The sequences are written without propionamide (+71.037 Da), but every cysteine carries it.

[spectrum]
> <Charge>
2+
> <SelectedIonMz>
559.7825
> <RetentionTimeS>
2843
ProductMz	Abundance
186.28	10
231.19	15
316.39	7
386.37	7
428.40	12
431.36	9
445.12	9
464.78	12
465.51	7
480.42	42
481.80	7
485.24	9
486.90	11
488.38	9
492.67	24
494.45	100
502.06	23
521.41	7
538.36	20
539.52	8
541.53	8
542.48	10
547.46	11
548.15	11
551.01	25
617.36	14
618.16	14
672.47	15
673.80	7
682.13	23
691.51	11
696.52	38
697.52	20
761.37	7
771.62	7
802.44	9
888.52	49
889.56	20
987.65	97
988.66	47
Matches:
#1 GKIEEDSEVL (confidence 98%)
Formula: C47H79N11O20
Monoisotopic mass: 1117.5503 Da
Intensity explained: 52%
Bonds covered: 5 of 9
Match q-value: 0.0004
Protein match: Protein CutA (CUTA, O60888)
Protein positions: 111-120
Neutral mass: 1117.550 Da
Residues the ladder does not order: G1-K2, I3-E4, E5-D6, S7-E8
Matched peaks:
- b2, 186.28
- y2, 231.19
- b4, 428.40
- b9 2+, 494.45
- p-H2O 2+, 551.01
- b6, 672.47
- y6, 691.51
- y7-H2O, 802.44
- b8, 888.52
- b8 iso1, 889.56
- b9, 987.65
- b9 iso1, 988.66

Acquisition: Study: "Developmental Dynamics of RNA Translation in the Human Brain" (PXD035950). Derived from Homo sapiens. Experimental condition: material: neurons. The peptides come from proteins digested with trypsin. Tandem mass spectra were obtained on LTQ Orbitrap Velos by means of CID fragmentation. Fragment tolerance: 0.5 m/z.